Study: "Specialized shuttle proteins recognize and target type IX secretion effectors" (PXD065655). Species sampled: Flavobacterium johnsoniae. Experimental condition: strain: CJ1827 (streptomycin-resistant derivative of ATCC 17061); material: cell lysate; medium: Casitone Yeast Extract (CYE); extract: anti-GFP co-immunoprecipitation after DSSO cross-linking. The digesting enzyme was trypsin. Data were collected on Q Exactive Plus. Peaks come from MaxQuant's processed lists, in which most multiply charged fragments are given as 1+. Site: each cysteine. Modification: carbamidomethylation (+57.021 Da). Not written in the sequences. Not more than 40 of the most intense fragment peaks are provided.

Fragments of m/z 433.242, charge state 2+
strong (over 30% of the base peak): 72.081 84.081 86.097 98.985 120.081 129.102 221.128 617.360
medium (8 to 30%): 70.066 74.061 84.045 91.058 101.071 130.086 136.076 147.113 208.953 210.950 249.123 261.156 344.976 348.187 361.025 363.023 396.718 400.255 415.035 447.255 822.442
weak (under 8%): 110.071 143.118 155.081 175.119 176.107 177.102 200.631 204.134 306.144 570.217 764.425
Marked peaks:
y1+ +K: 147.11
y2+ +G: 204.13
y3+ +G: 261.16
y4+ +S: 348.19
y5+ +V: 447.26
y7+ +GL: 617.36
y8+ +F: 764.43
b2+ +TF: 249.12
b3+ +G: 306.14
y1-H2O+: 129.10
y1-NH3+: 130.09
a1+: 74.06
a2+: 221.13
Imm-V: 72.08
Imm-K-NH3: 84.08
Imm-L/I: 86.10
Imm-F: 120.08
Best candidate: TFGLVSGGK 99%
Modified residues: none
Molecular formula: C39H64N10O12
Measured neutral mass: 864.469 Da
Order not shown by the fragments: none